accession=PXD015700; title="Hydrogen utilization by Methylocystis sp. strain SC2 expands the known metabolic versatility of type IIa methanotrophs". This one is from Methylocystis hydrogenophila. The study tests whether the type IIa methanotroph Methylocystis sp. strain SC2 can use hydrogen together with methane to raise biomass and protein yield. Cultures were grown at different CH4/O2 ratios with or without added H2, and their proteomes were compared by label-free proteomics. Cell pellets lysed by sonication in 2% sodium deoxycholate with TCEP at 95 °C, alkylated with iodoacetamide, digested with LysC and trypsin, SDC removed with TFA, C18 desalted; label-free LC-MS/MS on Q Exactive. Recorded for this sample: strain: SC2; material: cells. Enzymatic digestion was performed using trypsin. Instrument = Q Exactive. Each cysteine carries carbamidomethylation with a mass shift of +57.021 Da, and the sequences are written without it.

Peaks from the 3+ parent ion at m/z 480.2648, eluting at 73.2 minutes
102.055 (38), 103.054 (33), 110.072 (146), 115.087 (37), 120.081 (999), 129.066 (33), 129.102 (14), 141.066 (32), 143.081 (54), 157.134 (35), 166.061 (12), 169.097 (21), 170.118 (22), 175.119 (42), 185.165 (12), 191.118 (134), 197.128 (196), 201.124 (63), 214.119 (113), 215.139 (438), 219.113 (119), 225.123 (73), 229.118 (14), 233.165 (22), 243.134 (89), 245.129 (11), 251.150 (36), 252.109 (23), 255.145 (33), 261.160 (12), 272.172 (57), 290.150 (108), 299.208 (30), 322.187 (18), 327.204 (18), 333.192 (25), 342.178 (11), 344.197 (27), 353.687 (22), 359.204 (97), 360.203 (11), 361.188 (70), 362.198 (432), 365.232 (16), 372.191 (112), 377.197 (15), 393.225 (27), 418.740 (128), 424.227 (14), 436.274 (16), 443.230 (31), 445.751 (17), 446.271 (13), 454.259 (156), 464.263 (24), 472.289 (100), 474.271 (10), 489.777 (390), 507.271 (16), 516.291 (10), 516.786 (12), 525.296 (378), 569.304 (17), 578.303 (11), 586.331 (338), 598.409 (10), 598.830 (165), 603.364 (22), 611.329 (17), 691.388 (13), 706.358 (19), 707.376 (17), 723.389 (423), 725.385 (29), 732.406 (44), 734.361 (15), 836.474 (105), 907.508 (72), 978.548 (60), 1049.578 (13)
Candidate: ELFAAAIHNLSPR [99%]
Modified residues: none | Molecular formula: C65H103N19O18 | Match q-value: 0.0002 | Source protein: Nif-specific regulatory protein (nifA, A0ABX6EJ09) | Observed mass: 1437.773 Da
Peak labels: 102.055 (a1+), 110.072 (immonium H), 115.087 (internal AA-CO), 120.081 (immonium F), 143.081 (internal AA), 175.119 (y1+), 191.118 (internal FA-CO), 201.124 (internal LS), 214.119 (internal AAA), 215.139 (a2+), 219.113 (internal FA), 225.123 (b2-H2O+), 233.165 (internal LF-CO), 243.134 (b2+), 251.150 (internal IH), 252.109 (internal HN), 255.145 (y2-NH3+), 261.160 (internal LF), 272.172 (y2+), 290.150 (internal FAA), 322.187 (internal AIH), 327.204 (internal AAAI), 342.178 (y3-NH3+), 353.687 (y6-NH3++), 359.204 (y3+), 361.188 (internal FAAA), 362.198 (y6++), 372.191 (b3-H2O+), 393.225 (internal AAIH), 418.740 (y7++), 443.230 (b4-H2O+), 445.751 (y8-NH3++), 454.259 (y8++), 472.289 (y4+), 489.777 (y9++), 516.291 (y10-H2O++), 516.786 (y10-NH3++), 525.296 (y10++), 569.304 (y5-NH3+), 586.331 (y5+), 598.830 (y11++), 706.358 (y6-NH3+), 723.389 (y6+), 836.474 (y7+), 907.508 (y8+), 978.548 (y9+), 1049.578 (y10+)